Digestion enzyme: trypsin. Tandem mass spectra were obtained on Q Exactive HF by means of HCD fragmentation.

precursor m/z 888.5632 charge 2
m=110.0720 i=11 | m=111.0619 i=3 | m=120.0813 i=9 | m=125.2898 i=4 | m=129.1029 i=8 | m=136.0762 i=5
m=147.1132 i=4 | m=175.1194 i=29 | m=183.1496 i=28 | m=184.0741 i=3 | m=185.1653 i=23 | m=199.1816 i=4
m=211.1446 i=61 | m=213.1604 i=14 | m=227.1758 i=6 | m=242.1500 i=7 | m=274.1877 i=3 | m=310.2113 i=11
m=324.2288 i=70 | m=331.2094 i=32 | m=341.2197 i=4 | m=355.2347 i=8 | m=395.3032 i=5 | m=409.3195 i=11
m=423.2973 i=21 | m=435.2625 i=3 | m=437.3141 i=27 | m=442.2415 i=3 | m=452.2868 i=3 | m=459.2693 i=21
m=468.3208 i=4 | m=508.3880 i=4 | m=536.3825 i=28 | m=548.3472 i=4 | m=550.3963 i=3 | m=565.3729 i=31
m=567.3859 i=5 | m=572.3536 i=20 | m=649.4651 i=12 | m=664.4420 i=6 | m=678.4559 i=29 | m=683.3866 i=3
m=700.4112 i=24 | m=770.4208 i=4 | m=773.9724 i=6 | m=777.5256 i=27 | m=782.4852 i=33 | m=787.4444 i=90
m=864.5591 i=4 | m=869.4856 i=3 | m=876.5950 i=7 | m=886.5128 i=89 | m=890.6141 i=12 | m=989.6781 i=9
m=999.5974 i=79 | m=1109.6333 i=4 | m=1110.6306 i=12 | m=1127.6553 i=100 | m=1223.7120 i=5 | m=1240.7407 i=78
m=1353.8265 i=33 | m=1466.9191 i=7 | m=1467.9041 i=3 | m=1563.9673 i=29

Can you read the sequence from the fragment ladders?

The precursor at m/z 888.5632 with charge 2+ has a neutral mass of 1775.112 Da.

y ions read from the C-terminal end; the starting point is water plus a proton (19.018):
y1 175.1194: +156.1016 = R
y2 274.1877: +99.0683 = V
y3 331.2094: +57.0217 = G
y4 459.2693: +128.0599 = Q
y5 572.3536: +113.0843 = L/I
y6 700.4112: +128.0576 = Q
y7 787.4444: +87.0332 = S
y8 886.5128: +99.0684 = V
y9 999.5974: +113.0846 = L/I
y10 1127.6553: +128.0579 = Q
y11 1240.7407: +113.0854 = L/I
y12 1353.8265: +113.0858 = L/I
y13 1466.9191: +113.0926 = L/I
y14 1563.9673: +97.0482 = P
Subtracting the last y ion from MH+: 212.15 = maybe L/I + V; order not shown

b series, N-terminal residue first, counted from a proton (1.007):
b2 213.1604: +212.1531 = maybe L/I + V; order not shown
b3 310.2113: +97.0509 = P
b4 423.2973: +113.0860 = L/I
b5 536.3825: +113.0852 = L/I
b6 649.4651: +113.0826 = L/I
b7 777.5256: +128.0605 = Q
b8 890.6141: +113.0885 = L/I
b9 989.6781: +99.0640 = V

These steps get as far as [212.1531]PLLLQLVSQLQGVR, leaving the gaps open. L = Leu or Ile.

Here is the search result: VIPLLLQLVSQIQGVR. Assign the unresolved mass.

VI weighs 212.152, for the gap of 212.1531.
Whole peptide: calculated 1775.103 Da, measured 1775.112.

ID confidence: very strong
What each peak is:
* 1127.6553 = y10
* 787.4444 = y7
* 886.5128 = y8
* 999.5974 = y9
* 1240.7407 = y11
* 324.2288 = int IPL
* 211.1446 = int IP
* 782.4852 = y14++
* 1353.8265 = y12
* 331.2094 = y3
* 565.3729 = int PLLLQ
* 678.4559 = int PLLLQL
* 1563.9673 = y14
* 175.1194 = y1
* 536.3825 = b5
* 183.1496 = int IP-CO
* 437.3141 = int IPLL
* 777.5256 = b7
* 700.4112 = y6
* 185.1653 = a2
* 423.2973 = b4
* 459.2693 = y4
* 572.3536 = y5
* 213.1604 = b2
* 890.6141 = b8
* 1110.6306 = y10-NH3
* 649.4651 = b6
* 310.2113 = b3
* 989.6781 = b9
* 355.2347 = int LLQ
* 1466.9191 = y13
* 242.1500 = int LQ
* 773.9724 = y14-NH3++
* 227.1758 = int LL
* 395.3032 = a4
* 1223.7120 = y11-NH3
* 508.3880 = a5
* 199.1816 = int LL-CO
* 770.4208 = y7-NH3
* 341.2197 = int QLV
* 468.3208 = int LLLQ
* 869.4856 = y8-NH3
* 274.1877 = y2
* 683.3866 = y6-NH3
* 442.2415 = y4-NH3